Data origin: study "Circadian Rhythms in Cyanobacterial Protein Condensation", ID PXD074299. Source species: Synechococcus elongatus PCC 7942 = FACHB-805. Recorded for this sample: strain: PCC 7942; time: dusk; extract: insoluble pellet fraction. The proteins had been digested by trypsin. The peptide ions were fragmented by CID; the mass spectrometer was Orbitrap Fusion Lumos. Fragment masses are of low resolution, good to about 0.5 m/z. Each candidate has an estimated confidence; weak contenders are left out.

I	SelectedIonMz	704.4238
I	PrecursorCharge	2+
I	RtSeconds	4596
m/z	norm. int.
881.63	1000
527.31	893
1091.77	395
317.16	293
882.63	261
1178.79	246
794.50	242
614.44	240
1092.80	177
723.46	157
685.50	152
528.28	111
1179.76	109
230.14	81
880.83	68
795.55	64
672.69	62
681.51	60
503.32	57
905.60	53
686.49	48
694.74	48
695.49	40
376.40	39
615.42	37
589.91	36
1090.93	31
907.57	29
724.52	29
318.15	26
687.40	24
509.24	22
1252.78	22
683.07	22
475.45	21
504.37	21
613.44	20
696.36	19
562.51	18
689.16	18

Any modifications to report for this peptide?
Yes, it carries a TMT 6/10/11-plex tag on the N-terminus.

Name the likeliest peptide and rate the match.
{"[TMT6plex]-SALIAPVPISPN": "99%"}

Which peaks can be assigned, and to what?
230.14 y2
317.16 y3 or b1
509.24 y5-H2O
527.31 y5
528.28 y5 M+1
614.44 b4
615.42 b4 M+1
685.50 b5
686.49 b5 M+1
723.46 y7
724.52 y7 M+1
794.50 y8
795.55 y8 M+1
881.63 b7
882.63 b7 M+1
907.57 y9
1091.77 y11 or b9
1178.79 b10
1179.76 b10 M+1

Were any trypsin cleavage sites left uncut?
It has none.

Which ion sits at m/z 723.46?
The signal at m/z 723.46 is annotated y7: the last 7 residues (PVPISPN), charge 1+.

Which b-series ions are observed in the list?
b4, b5, b7 and b10.